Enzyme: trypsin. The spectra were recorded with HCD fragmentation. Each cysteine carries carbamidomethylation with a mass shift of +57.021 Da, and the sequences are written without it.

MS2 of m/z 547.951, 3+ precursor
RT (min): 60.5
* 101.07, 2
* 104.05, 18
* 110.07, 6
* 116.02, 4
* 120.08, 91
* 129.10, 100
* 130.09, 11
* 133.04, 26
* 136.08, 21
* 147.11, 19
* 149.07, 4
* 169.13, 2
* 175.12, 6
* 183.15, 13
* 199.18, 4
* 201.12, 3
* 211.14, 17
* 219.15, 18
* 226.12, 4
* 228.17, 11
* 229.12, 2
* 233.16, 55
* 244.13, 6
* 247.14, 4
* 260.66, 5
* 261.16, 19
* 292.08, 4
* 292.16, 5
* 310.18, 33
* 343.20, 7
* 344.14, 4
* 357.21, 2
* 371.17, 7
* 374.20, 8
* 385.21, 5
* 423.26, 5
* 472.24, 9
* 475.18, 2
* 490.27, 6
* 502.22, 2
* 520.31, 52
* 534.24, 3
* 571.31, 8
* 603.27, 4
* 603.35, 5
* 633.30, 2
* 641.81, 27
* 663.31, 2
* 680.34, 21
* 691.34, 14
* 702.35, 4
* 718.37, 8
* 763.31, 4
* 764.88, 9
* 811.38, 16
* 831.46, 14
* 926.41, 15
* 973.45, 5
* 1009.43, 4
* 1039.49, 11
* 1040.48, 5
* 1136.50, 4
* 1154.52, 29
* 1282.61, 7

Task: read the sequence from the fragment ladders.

In neutral form, the 3+ precursor at m/z 547.951 has a mass of 1640.831 Da.

The y-ion series, read from the C-terminus, with a start of 19.018 (water plus a proton):
y1 147.11: +128.09 = K
y2 310.18: +163.07 = Y
y3 423.26: +113.08 = L/I
y4 520.31: +97.05 = P
y5 680.34: +160.03 = C(+57.02)
y6 811.38: +131.04 = M
y7 926.41: +115.03 = D
y8 1039.49: +113.08 = L/I
y9 1154.52: +115.03 = D
y10 1282.61: +128.09 = K
Intact peptide (MH+) less the final y ion: 359.23 = a gap, not read here

The b series is read from the N-terminus and starts from a proton (1.007):
b2 261.16: +260.15 = a gap that fits F + L/I (order open)
b ion 603.35: +342.19 = a gap that fits R + W (order open)
b ion 831.46: +228.11 = a gap that fits D + L/I, or E + V, or M + P (order open)

From b 261.16, y 1282.61 and the neutral mass: 99.08 = V

Partial sequence: <260.15>VKDLDMCPLYK. Any L could be I.

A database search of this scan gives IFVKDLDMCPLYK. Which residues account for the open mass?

Gap 260.15 -> IF (260.152)
Whole peptide: calculated 1640.831 Da, measured 1640.831.

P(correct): 99%
What each peak is: 104.05 immonium M, 120.08 immonium F, 129.10 y1-H2O, 130.09 y1-NH3, 133.04 immonium C(cam), 136.08 immonium Y, 147.11 y1, 183.15 internal-PL-CO, 201.12 internal-DL-CO, 211.14 internal-PL, 219.15 internal-FV-CO, 228.17 internal-VK, 229.12 internal-DL, 233.16 a2, 244.13 internal-KD, 247.14 internal-FV, 260.66 y4++, 261.16 b2, 292.08 internal-MC, 292.16 y2-H2O, 310.18 y2, 343.20 internal-VKD, 344.14 internal-DLD, 357.21 internal-KDL, 371.17 internal-CPL, 374.20 internal-PLY, 423.26 y3, 472.24 internal-KDLD, 475.18 internal-DLDM, 490.27 internal-FVKD, 502.22 internal-MCPL, 520.31 y4, 534.24 internal-CPLY, 603.35 b5, 633.30 y10-NH3++, 641.81 y10++, 663.31 y5-NH3, 680.34 y5, 691.34 y11++, 764.88 y12++, 811.38 y6, 831.46 b7, 926.41 y7, 1039.49 y8, 1136.50 y9-H2O, 1154.52 y9, 1282.61 y10